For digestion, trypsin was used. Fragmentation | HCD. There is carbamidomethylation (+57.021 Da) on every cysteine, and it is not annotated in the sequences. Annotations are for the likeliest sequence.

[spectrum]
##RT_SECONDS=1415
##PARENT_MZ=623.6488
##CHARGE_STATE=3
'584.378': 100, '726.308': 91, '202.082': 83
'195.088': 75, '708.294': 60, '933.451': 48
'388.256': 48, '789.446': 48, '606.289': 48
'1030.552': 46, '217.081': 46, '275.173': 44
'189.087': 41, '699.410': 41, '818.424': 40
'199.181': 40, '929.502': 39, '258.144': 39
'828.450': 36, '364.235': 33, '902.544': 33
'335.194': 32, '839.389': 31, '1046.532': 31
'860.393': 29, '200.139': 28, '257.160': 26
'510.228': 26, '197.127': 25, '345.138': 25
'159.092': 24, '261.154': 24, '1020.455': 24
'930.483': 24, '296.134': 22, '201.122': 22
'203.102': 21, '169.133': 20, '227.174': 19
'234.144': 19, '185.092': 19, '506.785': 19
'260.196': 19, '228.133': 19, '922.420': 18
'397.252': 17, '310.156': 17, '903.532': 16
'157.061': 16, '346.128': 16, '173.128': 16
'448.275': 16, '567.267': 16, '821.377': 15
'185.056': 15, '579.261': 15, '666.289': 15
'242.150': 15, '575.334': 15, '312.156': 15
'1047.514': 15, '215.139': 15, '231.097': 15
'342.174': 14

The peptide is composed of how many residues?
Peptide length = 17 residues.

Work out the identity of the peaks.
- y2 +QK, 275.173
- y3 +I, 388.256
- y5 +PV, 584.378
- y6 +D, 699.410
- y7 +E, 828.450
- y8 +T, 929.502
- y9 +T, 1030.552
- b2 +GH, 195.088
- b3 +T, 296.134
- b5 +VD, 510.228
- b7 +SE, 726.308
- b8 +L, 839.389
- y2-H2O, 257.160
- y2-NH3, 258.144
- b6-H2O, 579.261
- b7-H2O, 708.294
- b8-H2O, 821.377
- b9-H2O, 922.420
- internal DPV, 312.156
- internal TED, 346.128

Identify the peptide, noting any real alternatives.
GHTVDSELTTEDPVIQK, very high, 99%

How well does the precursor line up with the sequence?
We calculate m/z 623.6461, so the error is +4.4 ppm.

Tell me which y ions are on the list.
y2, y3, y5, y6, y7, y8 and y9.